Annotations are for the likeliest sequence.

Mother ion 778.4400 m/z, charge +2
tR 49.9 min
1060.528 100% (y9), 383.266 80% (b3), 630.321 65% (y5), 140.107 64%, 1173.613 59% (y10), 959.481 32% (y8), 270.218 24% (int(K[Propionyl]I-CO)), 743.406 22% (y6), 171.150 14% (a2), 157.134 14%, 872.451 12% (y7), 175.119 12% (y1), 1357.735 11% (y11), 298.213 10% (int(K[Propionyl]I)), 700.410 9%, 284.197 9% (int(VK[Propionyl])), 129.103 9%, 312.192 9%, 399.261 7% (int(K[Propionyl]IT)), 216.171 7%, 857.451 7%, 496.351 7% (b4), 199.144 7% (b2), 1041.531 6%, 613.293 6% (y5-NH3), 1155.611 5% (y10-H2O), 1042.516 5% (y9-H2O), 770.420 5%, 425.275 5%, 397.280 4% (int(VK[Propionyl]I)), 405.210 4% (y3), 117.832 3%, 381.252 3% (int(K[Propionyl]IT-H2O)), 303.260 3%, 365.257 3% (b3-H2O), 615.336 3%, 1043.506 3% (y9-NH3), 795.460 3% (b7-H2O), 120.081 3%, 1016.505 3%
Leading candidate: VVK[Propionyl]ITSEIPQTER (prob. 0.90)
Mods: propionylation on K3
Monoisotopic mass: 1554.8617 Da
Backbone bonds with an ion: 9 of 12
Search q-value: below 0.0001
From protein: SAP domain-containing ribonucleoprotein (SARNP, P82979)
Observed mass: 1554.865 Da

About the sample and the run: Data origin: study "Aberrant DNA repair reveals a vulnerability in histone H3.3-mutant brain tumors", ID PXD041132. Sample source (organism): Homo sapiens. Conditions of this sample: strain: U2OS; material: cells (histone gel bands from total extract). Proteins were subjected to digestion with trypsin. Fragmentation by HCD; spectra measured on Q Exactive HF.